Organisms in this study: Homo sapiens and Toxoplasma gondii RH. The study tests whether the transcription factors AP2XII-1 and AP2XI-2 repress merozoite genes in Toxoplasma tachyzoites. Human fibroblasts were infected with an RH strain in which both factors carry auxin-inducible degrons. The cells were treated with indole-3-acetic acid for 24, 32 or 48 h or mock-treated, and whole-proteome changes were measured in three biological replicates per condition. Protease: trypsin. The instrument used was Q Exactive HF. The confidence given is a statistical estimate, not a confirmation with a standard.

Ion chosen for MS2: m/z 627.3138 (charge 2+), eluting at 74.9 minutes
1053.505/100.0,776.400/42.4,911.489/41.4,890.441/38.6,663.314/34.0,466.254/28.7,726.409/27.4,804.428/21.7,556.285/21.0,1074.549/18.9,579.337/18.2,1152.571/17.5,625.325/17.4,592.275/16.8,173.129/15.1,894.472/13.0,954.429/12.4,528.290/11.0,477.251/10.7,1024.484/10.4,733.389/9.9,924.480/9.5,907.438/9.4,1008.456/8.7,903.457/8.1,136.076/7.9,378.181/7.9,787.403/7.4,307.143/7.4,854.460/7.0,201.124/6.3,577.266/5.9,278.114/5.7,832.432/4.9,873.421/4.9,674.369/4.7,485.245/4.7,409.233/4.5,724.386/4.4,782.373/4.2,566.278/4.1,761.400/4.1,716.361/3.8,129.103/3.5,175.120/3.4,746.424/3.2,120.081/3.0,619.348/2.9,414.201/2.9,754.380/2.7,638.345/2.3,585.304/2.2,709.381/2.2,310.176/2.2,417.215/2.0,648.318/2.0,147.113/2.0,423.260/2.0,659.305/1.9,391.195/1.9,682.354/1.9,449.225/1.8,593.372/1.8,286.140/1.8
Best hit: TVYNLADVAC[+57.0215]K
Conf.: secure
Could also be: -
Molecular formula: C54H88N14O18S | Calculated monoisotopic mass: 1252.6122 Da | Error: +0.7 ppm | Matched intensity: 46% | Bond coverage: 10 of 10 | Protein: Protein Wnt-5a (WNT5A, P41221) | Species: Homo sapiens | Order not fixed by the main ion series: none
Assigned peaks: 147.113 is y1, 307.143 is y2, 378.181 is y3, 477.251 is y4, 592.275 is y5, 663.314 is y6, 776.400 is y7, 890.441 is y8, 1053.505 is y9, 1152.571 is y10, 201.124 is b2, 129.103 is y1-H2O, 873.421 is y8-NH3, 173.129 is a2, 278.114 is int YN, 286.140 is int ADV, 391.195 is int YNL, 414.201 is int NLAD, 136.076 is imm. Y